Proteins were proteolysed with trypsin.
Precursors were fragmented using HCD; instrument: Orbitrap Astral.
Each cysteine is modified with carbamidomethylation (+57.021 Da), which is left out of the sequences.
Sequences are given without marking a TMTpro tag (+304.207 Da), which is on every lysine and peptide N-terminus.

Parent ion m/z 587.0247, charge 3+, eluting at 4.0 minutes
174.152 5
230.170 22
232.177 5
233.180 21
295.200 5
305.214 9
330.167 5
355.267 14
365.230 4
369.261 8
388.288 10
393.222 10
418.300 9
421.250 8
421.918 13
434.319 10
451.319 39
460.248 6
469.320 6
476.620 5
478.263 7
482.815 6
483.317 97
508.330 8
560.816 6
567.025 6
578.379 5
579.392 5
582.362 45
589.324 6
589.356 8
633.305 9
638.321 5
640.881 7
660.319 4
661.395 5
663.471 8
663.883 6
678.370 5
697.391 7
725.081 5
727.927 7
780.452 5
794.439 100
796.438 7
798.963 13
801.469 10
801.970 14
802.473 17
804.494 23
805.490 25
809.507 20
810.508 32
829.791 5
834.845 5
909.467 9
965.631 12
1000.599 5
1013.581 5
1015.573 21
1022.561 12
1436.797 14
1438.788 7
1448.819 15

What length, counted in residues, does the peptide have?
7 amino acid residues.

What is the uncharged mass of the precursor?
The value is 1758.052 Da, the product of (m/z − 1.00728) and 3.

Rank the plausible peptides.
1. KIDPN(+0.98)MK	0.99

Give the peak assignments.
305.214: tag ion; 369.261: b1++; 451.319: y1; 483.317: b3++; 582.362: y2; 589.356: b5++; 697.391: y3; 794.439: y4; 909.467: y5; 965.631: b3; 1022.561: y6

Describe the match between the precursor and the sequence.
By calculation the m/z is 587.0250, which means an error of -0.5 ppm.

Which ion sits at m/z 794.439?
The signal at m/z 794.439 is annotated y4: the last 4 residues (PNMK), charge 1+.

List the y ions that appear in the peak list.
y1, y2, y3, y4, y5 and y6.